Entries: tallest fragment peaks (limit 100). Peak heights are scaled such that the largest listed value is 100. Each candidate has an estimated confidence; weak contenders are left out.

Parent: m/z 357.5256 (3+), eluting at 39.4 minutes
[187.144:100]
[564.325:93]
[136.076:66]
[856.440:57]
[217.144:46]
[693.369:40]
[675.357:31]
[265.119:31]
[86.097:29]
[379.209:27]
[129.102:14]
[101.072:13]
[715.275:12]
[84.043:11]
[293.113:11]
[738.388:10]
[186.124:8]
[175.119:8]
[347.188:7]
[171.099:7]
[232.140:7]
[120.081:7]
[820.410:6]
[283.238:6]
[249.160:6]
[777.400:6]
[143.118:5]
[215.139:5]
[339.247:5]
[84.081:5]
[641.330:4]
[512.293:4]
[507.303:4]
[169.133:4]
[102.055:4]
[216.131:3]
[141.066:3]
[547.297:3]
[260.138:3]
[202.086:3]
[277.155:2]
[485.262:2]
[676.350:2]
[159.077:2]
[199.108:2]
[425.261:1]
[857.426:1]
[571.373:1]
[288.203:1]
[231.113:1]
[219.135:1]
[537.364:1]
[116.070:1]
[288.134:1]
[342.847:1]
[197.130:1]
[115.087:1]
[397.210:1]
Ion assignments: 84.081 (immonium K-NH3) | 86.097 (immonium L/I) | 102.055 (immonium E) | 120.081 (immonium F) | 136.076 (immonium Y) | 175.119 (y1) | 186.124 (internal-GK) | 187.144 (a2) | 197.130 (b2-H2O) | 215.139 (b2) | 232.140 (y2) | 249.160 (internal-IY-CO) | 265.119 (internal-YE-CO) | 277.155 (internal-IY) | 293.113 (internal-YE) | 347.188 (y6^2) | 379.209 (y3) | 485.262 (y8^2) | 507.303 (y4) | 547.297 (y5-NH3) | 564.325 (y5) | 675.357 (y6-H2O) | 693.369 (y6) | 856.440 (y7)
Best candidate: TIYEGKFGR (high)
Molecular formula: C49H75N13O14
Calculated monoisotopic mass: 1069.5556 Da
Precursor mass error: -0.6 ppm
Share of listed intensity explained: 75%
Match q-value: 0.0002
Protein's organism: Homo sapiens
Precursor neutral mass: 1069.555 Da

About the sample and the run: The sample material stems from Homo sapiens. Experimental condition: extract: MHC class I immunoprecipitated peptides. Protease digestion: not performed. Spectrometer: orbitrap.